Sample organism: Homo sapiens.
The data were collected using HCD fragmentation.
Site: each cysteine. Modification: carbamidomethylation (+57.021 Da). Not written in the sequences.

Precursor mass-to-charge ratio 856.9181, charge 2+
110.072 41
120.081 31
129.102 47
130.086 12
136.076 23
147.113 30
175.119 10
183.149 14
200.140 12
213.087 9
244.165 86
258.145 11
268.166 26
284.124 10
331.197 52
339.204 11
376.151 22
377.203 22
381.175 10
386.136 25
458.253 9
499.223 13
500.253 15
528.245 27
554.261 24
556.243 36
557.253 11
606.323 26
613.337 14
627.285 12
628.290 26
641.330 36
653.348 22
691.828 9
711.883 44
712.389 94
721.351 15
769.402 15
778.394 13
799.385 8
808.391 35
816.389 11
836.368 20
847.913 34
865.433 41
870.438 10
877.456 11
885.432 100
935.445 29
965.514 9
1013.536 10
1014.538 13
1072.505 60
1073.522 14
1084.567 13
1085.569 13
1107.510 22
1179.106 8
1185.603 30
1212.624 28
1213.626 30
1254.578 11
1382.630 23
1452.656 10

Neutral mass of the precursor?
1711.822 Da [(m/z − 1.00728) × 2].

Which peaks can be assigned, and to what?
110.072 → Imm-H
120.081 → Imm-F
129.102 → y1-18
130.086 → y1-17
147.113 → y1
213.087 → PD internal
244.165 → y2
284.124 → PDA internal
331.197 → y3
381.175 → b4
500.253 → a5
528.245 → b5
554.261 → b10^2
606.323 → y5
613.337 → a6
641.330 → b6
691.828 → b12^2
721.351 → y6
778.394 → b7
799.385 → y14-18^2
808.391 → y14^2
847.913 → precursor-18^2
877.456 → b8
935.445 → y8
1072.505 → y9
1107.510 → b10
1254.578 → b11
1382.630 → b12
1452.656 → b13-17

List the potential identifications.
  PPDAFIHVDDFQSPK (prob. 0.99)

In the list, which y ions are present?
y1, y2, y3, y5, y6, y8, y9 and y14.

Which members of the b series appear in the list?
b4, b5, b6, b7, b8, b10, b11 and b12.